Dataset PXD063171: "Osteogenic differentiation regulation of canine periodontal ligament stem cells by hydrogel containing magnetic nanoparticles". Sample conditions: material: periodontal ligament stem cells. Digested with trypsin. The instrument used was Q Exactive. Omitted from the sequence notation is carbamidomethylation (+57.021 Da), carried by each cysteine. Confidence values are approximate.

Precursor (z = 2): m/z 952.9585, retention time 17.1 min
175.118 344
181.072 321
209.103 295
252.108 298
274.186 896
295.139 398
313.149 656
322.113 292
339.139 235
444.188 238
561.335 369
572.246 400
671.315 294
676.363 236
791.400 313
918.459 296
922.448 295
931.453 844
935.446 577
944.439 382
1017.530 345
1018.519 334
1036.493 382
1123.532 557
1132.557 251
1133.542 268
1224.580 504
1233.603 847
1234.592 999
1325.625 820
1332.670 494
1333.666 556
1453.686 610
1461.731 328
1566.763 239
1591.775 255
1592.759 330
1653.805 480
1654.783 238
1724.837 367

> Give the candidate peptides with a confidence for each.
(+43.01)-HASLQTTSTGSGPFTDVR
Estimated probability: 0.90
Other possibilities: none found

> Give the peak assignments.
y1+ (175.118), y2+ (274.186), y7+ (791.400), y9+ (935.446), y10+ (1036.493), y11+ (1123.532), y12+ (1224.580), y13+ (1325.625), y14+ (1453.686), y15+ (1566.763), y16+ (1653.805), y17+ (1724.837), b1+ (181.072), b2+ (252.108), b3+ (339.139), precursor-NH3++ (944.439)